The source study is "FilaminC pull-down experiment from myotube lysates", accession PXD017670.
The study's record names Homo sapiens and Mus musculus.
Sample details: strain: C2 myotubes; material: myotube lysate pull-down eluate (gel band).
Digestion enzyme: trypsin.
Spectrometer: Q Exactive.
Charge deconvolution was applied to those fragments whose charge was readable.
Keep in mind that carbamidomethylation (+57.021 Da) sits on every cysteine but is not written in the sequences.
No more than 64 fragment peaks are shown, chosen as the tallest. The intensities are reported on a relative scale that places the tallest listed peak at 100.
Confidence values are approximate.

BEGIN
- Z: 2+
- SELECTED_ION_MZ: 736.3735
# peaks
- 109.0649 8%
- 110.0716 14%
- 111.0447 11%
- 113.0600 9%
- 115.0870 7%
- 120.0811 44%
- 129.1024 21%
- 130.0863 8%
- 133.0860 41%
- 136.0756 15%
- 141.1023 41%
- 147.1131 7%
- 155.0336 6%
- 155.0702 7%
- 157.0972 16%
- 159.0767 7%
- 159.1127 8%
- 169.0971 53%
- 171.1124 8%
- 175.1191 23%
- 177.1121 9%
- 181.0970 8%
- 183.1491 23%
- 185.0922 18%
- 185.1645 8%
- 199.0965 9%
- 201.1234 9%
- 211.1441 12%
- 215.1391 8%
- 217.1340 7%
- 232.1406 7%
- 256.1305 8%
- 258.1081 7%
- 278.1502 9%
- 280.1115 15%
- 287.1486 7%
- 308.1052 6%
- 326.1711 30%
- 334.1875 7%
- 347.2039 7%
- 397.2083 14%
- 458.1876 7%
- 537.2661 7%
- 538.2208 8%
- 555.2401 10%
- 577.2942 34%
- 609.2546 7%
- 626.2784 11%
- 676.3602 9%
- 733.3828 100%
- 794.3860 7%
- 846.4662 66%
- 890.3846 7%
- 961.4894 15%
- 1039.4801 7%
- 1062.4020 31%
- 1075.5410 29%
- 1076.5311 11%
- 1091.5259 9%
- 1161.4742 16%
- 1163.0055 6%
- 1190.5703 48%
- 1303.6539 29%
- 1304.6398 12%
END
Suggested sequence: APLDNDIGVSE[Methyl]ATR
Probability correct: 0.85
Other candidates: nothing close
PTMs: methylation on E11
Molecular formula: C61H102N18O24
Explained intensity: 57%
Backbone bonds with an ion: 10 of 13
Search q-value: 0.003
Species: Escherichia coli
Neutral mass: 1470.732 Da
Residues whose order the peaks leave open: A1-P2, S10-E11, A12-T13
Fragment annotation:
int GV-28: 129.1024
a2: 141.1023
int GV: 157.0972
b2: 169.0971
int IG: 171.1124
y1: 175.1191
int PL-28: 183.1491
int PL: 211.1441
int PLD: 326.1711
y3: 347.2039
b4: 397.2083
int LDND: 458.1876
int PLDND: 555.2401
y5: 577.2942
b6-17: 609.2546
b6: 626.2784
y6: 676.3602
y7: 733.3828
y8: 846.4662
y9: 961.4894
y10: 1075.5410
y11: 1190.5703
y12: 1303.6539